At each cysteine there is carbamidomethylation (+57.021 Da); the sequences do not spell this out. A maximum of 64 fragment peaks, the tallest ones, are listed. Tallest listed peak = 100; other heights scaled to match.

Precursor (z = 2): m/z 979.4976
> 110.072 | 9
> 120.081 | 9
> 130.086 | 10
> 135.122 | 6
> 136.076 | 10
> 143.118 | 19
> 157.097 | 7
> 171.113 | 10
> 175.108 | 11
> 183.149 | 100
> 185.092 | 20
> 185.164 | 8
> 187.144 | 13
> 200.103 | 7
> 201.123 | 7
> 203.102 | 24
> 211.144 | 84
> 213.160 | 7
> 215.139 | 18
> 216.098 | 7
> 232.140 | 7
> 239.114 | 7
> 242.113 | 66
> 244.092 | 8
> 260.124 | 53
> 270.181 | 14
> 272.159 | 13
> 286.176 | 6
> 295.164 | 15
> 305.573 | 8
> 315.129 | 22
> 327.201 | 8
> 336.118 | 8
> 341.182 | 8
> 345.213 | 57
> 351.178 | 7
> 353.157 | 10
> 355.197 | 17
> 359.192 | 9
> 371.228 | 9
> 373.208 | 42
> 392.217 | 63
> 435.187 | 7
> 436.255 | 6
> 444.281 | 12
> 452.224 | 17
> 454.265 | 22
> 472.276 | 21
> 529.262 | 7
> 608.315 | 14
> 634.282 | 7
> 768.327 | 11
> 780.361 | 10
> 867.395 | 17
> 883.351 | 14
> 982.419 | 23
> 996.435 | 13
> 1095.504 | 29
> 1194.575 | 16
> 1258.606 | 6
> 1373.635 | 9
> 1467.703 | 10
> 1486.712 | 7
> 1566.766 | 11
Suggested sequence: TTGIVLDSGDGVTHNVPIY
Certainty: almost certain
Chemical formula: C86H136N22O30 | Precursor mass error: +0.7 ppm | Bonds covered: 9 of 18 | Observed mass: 1956.981 Da | Peptide ends: one end was not made by the enzyme
Assigned peaks: y2 = 295.16, y3 = 392.22, y12 = 1258.61, y13 = 1373.64, y14 = 1486.71, b2 = 203.10, b3 = 260.12, b4 = 373.21, b5 = 472.28, b15 = 1467.70, b16 = 1566.77, b2-18 = 185.09, b3-18 = 242.11, b4-18 = 355.20, b5-18 = 454.27, a2 = 175.11, a4 = 345.21, a5 = 444.28, internal GIV = 270.18, internal TGI = 272.16, internal HNV = 351.18, internal THN = 353.16, internal TGIV = 371.23, internal VTHN = 452.22, Imm-H = 110.07, Imm-Y = 136.08

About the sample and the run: Sampled organism(s): Mus musculus. Sample details: treatment: pulsed SILAC heavy lysine diet. Proteins were cut into peptides with trypsin. Fragmentation = HCD.